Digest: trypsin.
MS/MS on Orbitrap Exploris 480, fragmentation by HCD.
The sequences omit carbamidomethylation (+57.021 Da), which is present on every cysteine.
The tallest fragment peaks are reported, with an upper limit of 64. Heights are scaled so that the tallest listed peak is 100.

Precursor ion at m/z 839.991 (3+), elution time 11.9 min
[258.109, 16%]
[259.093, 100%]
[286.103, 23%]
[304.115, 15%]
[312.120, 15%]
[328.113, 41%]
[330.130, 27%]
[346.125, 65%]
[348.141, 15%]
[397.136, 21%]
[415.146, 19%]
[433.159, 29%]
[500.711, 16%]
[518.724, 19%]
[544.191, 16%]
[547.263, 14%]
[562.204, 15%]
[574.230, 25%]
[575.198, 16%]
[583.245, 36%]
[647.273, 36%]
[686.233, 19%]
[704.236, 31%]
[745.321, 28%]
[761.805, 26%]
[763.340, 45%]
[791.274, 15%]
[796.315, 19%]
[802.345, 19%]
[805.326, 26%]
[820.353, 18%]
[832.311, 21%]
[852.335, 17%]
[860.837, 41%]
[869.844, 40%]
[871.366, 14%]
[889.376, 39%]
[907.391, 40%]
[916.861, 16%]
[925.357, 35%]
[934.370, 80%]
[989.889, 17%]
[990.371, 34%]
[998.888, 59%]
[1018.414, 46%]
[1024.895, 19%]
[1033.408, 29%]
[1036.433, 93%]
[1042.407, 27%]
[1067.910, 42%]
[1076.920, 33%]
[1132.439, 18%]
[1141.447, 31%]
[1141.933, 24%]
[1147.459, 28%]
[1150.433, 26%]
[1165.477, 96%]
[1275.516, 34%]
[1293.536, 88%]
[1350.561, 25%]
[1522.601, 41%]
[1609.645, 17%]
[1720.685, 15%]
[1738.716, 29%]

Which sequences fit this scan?
EGGFRSEGSEEQGGDSEEESSEEA [high]

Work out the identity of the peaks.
{"int(EQ)": 258.11, "int(EE)": 259.09, "int(ESS-H2O)": 286.10, "int(ESS)": 304.12, "int(SEE-H2O)": 328.11, "y3-H2O": 330.13, "int(SEE)": 346.13, "y3": 348.14, "int(EESS)": 433.16, "b10++": 518.72, "b5": 547.26, "b11-H2O++": 574.23, "b11++": 583.25, "b12++": 647.27, "b7-H2O": 745.32, "b15++": 761.81, "b7": 763.34, "b16-H2O++": 796.32, "b8-H2O": 802.35, "b16++": 805.33, "b8": 820.35, "b17-H2O++": 860.84, "b17++": 869.84, "b9-H2O": 889.38, "b9": 907.39, "b18-H2O++": 925.36, "b18++": 934.37, "b19-H2O++": 989.89, "b19-NH3++": 990.37, "b19++": 998.89, "b10-H2O": 1018.41, "b20-H2O++": 1033.41, "b10": 1036.43, "b20++": 1042.41, "b21-H2O++": 1076.92, "b22-H2O++": 1141.45, "b22-NH3++": 1141.93, "b11-H2O": 1147.46, "b22++": 1150.43, "b11": 1165.48, "b12-H2O": 1275.52, "b12": 1293.54, "b13": 1350.56, "b15": 1522.60, "b16": 1609.65, "b17-H2O": 1720.69}

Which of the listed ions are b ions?
b5, b7, b8, b9, b10, b11, b12, b13, b15, b16, b17, b18, b19, b20 and b22.

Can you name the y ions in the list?
y3.

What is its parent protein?
Small ribosomal subunit protein bS6 (rpsF, Q1D291), residues 135 to 158.

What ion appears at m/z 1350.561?
The identity of the m/z 1350.561 peak is b13: the first 13 residues (EGGFRSEGSEEQG), charge 1+.